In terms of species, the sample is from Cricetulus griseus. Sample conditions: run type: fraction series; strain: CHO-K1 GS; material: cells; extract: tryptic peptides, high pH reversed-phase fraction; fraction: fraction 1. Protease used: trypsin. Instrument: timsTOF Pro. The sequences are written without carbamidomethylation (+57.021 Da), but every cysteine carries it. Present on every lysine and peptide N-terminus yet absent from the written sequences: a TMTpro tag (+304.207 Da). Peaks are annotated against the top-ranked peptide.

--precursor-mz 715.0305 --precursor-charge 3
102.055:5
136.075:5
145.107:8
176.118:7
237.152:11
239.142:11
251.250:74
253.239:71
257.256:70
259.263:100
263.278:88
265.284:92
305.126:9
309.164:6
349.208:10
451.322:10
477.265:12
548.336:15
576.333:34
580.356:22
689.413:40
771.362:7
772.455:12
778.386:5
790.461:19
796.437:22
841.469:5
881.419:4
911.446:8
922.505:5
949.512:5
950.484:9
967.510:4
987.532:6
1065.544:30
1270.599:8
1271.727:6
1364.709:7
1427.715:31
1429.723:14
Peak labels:
451.322  y1+ +K
580.356  y2+ +E
796.437  y4+ +SE
911.446  y5+ +D
1065.544  y7+ +PG
477.265  b2+ +DG
576.333  b3+ +V
689.413  b4+ +I
790.461  b5+ +T
950.484  b6+ +C
772.455  b5-H2O+
548.336  a3+
102.055  immonium E
Sequence: DGVITCQPGDSEEK (almost certain)
Molecular formula: C77[13C]14H149N19[15N]4O33S | Calculated monoisotopic mass: 2142.0760 Da | Share of listed intensity explained: 26% | Cleavages seen: 10 of 13 | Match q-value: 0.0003 | Residues the ladder does not order: D1-G2, P8-G9, S11-E12